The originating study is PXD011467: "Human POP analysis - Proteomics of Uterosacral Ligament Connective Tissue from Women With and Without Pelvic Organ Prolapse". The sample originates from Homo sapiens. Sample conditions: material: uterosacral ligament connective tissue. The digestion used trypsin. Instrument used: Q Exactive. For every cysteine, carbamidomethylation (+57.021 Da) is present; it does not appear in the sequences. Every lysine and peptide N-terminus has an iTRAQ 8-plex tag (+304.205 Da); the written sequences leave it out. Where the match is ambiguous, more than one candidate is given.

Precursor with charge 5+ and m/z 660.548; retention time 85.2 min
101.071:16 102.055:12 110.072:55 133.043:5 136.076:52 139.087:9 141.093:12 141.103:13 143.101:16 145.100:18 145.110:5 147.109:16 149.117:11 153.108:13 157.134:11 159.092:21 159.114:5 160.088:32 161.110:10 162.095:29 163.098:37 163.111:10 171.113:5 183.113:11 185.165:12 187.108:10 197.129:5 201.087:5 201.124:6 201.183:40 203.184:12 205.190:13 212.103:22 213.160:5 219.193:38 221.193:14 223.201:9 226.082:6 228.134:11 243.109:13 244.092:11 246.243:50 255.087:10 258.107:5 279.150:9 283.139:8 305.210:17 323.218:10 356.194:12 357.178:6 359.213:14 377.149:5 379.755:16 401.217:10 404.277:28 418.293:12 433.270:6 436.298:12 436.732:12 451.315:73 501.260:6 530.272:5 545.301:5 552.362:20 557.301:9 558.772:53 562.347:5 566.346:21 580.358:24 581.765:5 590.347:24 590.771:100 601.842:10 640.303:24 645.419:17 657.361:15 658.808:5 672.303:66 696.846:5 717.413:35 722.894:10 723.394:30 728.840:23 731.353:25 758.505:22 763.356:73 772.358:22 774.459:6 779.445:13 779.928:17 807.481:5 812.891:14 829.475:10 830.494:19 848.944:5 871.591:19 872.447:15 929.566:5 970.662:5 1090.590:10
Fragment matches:
451.315  y1 +K
580.358  y2 +E
717.413  y3 +H
359.213  y3(2+)
830.494  y4 +L
929.566  y5 +V
545.301  y6(2+) +C
601.842  y7(2+) +L
722.894  y9(2+) +NQ
779.445  y10(2+) +L
590.771  b7(2+)
672.303  b8(2+) +Y
728.840  b9(2+) +L
772.358  b10(2+) +S
562.347  y2-H2O
657.361  y8-NH3(2+)
581.765  b7-H2O(2+)
763.356  b10-H2O(2+)
812.891  b11-H2O(2+)
356.194  internal LNQ
101.071  Q immonium
102.055  E immonium
110.072  H immonium
133.043  C(cam) immonium
136.076  Y immonium
305.210  tag ion
Hits:
- RM[Oxidation]PCAEDYLSVVLNQLCVLHEK 0.50
- RMP[Oxidation]CAEDYLSVVLNQLCVLHEK 0.25
Observed mass: 3297.704 Da